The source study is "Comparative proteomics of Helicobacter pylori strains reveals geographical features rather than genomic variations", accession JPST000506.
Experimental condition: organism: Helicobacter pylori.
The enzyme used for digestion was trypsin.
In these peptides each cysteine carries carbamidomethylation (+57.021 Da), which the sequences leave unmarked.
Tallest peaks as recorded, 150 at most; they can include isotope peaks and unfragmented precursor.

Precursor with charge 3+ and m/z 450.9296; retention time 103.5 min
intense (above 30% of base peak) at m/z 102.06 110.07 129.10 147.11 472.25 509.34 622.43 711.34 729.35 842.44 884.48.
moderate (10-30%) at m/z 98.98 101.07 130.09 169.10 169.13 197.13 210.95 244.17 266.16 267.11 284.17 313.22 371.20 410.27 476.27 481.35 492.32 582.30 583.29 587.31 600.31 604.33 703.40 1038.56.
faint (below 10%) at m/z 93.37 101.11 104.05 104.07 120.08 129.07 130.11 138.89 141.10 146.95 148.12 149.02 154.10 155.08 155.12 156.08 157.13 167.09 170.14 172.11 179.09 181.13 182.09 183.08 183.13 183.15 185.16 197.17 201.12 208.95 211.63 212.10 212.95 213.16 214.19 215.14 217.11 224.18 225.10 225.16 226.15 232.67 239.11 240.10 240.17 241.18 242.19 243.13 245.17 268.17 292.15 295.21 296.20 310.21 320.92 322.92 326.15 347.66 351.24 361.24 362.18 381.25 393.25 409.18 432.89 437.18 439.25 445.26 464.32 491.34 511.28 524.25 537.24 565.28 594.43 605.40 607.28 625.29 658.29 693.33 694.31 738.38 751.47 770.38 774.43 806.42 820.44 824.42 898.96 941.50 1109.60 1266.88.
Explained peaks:
y1: 147.11
y2: 284.17
y3: 371.20
y4: 472.25
y5: 600.31
y6: 729.35
y7: 842.44
y8: 941.50
y9: 1038.56
y10: 1109.60
b2: 242.19
b3: 313.22
b4: 410.27
b5: 509.34
b6: 622.43
b7: 751.47
y1-H2O: 129.10
y1-NH3: 130.09
y2-H2O: 266.16
y5-H2O: 582.30
y5-NH3: 583.29
y5-NH3++: 292.15
y6-H2O: 711.34
y7-H2O: 824.42
b2-H2O: 224.18
b2-NH3: 225.16
b3-H2O: 295.21
b3-NH3: 296.20
b4-NH3: 393.25
b4-NH3++: 197.13
b5-H2O: 491.34
b5-NH3: 492.32
b6-NH3: 605.40
a1: 101.11
a2: 214.19
a5: 481.35
a6: 594.43
p-NH3+++: 445.26
internal AP-CO: 141.10
internal AP: 169.10
internal VI-CO: 185.16
internal VI: 213.16
internal IE-CO: 215.14
internal SH: 225.10
internal IE: 243.13
internal APV: 268.17
internal PVI: 310.21
internal TSH: 326.15
internal IAPV: 381.25
internal PVIE: 439.25
immonium Q: 101.07
immonium E: 102.06
immonium H: 110.07
y1-H2O 13C: 130.11
y1 13C: 148.12
Proposed peptide: KIAPVIEQTSHK
Estimated probability: 0.99
Precursor error: +0.2 ppm | Share of listed intensity explained: 69% | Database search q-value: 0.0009 | Observed mass: 1349.767 Da | Residues whose order the peaks leave open: K1-I2